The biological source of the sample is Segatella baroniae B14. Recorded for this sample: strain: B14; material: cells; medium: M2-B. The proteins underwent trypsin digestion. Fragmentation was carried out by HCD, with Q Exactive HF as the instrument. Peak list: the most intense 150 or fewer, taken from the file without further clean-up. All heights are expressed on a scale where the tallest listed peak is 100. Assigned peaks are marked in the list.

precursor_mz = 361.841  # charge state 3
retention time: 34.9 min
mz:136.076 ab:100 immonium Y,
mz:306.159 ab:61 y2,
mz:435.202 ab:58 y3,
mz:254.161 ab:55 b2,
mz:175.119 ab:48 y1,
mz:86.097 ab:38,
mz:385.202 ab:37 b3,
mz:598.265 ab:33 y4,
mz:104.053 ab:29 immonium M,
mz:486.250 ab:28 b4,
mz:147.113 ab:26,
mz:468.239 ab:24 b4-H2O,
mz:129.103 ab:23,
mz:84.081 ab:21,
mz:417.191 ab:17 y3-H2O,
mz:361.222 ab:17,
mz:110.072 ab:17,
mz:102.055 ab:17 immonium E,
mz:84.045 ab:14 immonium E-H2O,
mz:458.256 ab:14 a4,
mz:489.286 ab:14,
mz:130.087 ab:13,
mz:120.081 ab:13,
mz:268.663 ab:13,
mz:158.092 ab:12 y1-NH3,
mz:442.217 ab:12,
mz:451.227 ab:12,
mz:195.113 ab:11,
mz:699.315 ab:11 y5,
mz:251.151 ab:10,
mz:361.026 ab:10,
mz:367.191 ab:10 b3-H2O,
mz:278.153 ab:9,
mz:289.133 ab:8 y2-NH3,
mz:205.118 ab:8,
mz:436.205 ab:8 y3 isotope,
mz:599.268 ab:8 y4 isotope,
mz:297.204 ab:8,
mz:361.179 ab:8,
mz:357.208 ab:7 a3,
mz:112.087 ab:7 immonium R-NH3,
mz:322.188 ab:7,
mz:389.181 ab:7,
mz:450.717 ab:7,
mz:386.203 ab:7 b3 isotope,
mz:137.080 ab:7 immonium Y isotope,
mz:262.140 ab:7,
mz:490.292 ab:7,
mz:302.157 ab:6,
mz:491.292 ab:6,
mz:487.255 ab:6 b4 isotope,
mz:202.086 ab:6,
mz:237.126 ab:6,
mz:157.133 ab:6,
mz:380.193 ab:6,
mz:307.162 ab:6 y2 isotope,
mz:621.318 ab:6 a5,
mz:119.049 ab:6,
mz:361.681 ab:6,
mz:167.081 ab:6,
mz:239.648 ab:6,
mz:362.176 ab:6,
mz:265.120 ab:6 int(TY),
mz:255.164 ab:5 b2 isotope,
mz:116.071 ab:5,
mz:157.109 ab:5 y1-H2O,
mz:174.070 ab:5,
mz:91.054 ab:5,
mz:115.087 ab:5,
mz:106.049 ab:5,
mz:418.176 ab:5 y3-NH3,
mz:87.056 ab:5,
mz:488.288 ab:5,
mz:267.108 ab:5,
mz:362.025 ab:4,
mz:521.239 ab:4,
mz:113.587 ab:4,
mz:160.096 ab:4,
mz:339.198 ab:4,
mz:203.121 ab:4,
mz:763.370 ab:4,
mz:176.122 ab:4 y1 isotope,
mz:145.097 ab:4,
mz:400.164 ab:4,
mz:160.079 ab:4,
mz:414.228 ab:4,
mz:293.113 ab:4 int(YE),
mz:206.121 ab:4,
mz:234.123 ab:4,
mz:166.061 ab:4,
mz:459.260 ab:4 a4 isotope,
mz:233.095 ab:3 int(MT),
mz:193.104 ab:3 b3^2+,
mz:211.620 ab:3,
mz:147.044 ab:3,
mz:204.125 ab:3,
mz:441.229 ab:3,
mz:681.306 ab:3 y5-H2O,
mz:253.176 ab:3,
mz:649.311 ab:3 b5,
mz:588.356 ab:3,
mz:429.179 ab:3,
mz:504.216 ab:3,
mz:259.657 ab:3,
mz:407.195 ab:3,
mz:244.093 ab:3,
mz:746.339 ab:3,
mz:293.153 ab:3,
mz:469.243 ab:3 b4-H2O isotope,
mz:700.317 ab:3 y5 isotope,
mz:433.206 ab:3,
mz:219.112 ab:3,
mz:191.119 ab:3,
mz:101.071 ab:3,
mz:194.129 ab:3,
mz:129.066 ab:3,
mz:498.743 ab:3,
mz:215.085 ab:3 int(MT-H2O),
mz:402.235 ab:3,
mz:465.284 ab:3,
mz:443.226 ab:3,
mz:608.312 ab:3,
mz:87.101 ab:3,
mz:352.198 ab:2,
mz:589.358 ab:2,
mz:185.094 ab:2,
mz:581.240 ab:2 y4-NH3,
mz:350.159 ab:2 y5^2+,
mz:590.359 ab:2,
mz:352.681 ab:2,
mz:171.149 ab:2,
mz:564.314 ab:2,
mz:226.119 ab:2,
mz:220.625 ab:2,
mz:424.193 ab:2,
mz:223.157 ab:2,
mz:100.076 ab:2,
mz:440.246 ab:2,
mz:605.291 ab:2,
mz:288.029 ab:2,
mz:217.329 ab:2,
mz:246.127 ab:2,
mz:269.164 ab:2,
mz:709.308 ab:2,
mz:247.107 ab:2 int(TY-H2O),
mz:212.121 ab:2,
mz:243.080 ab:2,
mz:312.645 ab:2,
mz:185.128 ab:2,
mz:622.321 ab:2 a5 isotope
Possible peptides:
* RPMTYEMR - almost certain
Calculated mass: 1082.5001 Da
Share of listed intensity explained: 54%
Cleavages seen: 6 of 7
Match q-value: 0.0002
Precursor neutral mass: 1082.501 Da
Stretches of unproven order: R1-P2
Likely also present: ALHEINEMK, 3+, precursor 362.19. Ions: y1 147.113, b2 185.128, y2 278.153, b3 322.188, y3 407.195, b4 451.227, y4 521.239, b5 564.314, y6 763.370